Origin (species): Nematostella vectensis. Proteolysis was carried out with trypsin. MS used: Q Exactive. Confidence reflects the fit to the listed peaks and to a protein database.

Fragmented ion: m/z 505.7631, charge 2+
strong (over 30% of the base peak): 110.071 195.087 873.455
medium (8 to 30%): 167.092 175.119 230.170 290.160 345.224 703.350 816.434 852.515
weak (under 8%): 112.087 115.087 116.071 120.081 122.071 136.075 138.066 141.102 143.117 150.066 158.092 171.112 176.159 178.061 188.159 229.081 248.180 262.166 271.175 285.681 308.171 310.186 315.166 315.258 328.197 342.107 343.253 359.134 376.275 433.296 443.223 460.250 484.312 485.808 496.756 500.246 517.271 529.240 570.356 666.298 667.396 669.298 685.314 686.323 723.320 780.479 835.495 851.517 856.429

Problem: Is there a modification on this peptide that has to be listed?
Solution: No reportable modification.

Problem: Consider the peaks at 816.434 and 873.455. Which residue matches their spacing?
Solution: A gap of 57.021 fits glycine (G), residue mass 57.021.

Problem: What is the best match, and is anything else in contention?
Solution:
1. HGLWGDGLR [near certain]

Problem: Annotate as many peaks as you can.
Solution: 110.07 is imm H | 112.09 is imm R-NH3 | 143.12 is internal-GL-CO | 158.09 is y1-NH3 | 167.09 is a2 | 171.11 is internal-GL | 175.12 is y1 | 195.09 is b2 | 271.18 is y2-NH3 | 290.16 is b3-H2O | 308.17 is b3 | 328.20 is y3-NH3 | 345.22 is y3 | 359.13 is internal-WGD | 443.22 is y4-NH3 | 460.25 is y4 | 496.76 is precursor-H2O²⁺ | 500.25 is y5-NH3 | 517.27 is y5 | 666.30 is b6 | 686.32 is y6-NH3 | 703.35 is y6 | 723.32 is b7 | 816.43 is y7 | 856.43 is y8-NH3 | 873.46 is y8

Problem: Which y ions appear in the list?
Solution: y1, y3, y4, y5, y6, y7 and y8.

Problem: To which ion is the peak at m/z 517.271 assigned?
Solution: What appears at m/z 517.271 is y5, namely the last 5 residues (GDGLR), charge 1+.

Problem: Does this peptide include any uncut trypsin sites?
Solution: No.